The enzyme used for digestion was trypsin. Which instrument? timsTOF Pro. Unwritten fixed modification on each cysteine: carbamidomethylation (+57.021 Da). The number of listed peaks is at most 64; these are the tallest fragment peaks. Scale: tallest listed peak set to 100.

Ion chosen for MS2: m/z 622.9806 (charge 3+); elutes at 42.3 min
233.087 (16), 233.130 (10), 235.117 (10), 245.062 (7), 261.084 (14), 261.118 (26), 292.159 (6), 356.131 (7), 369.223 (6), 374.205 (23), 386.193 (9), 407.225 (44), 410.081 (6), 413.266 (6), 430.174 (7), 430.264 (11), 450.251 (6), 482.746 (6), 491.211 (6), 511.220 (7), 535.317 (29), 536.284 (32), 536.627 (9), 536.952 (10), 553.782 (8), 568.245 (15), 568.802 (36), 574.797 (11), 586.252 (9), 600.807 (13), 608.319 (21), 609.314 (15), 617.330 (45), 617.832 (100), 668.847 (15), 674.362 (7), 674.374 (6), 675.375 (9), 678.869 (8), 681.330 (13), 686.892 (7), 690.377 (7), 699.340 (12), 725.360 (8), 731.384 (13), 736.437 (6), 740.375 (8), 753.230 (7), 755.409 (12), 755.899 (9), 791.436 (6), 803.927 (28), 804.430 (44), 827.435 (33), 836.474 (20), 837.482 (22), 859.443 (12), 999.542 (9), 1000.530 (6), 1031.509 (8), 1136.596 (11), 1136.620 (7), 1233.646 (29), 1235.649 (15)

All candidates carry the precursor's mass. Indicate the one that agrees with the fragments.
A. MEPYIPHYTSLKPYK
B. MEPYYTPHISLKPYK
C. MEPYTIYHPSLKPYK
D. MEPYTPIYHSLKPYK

Answer: A, MEPYIPHYTSLKPYK.

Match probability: 0.99
Fragment matches: 617.330 [y10(2+)], 407.225 [y3], 804.430 [y13(2+)+i], 568.802 [y9(2+)], 536.284 [y13(3+)], 535.317 [y4], 1233.646 [y10], 803.927 [y13(2+)], 374.205 [int. PYI], 608.319 [y10-H2O(2+)], 836.474 [y7], 261.084 [b2], 699.340 [int. PHYTSL], 755.409 [y12(2+)], 859.443 [y14-H2O(2+)], 430.264 [int. TSLK], 1136.596 [y9], 999.542 [y8], 586.252 [int. PHYTS]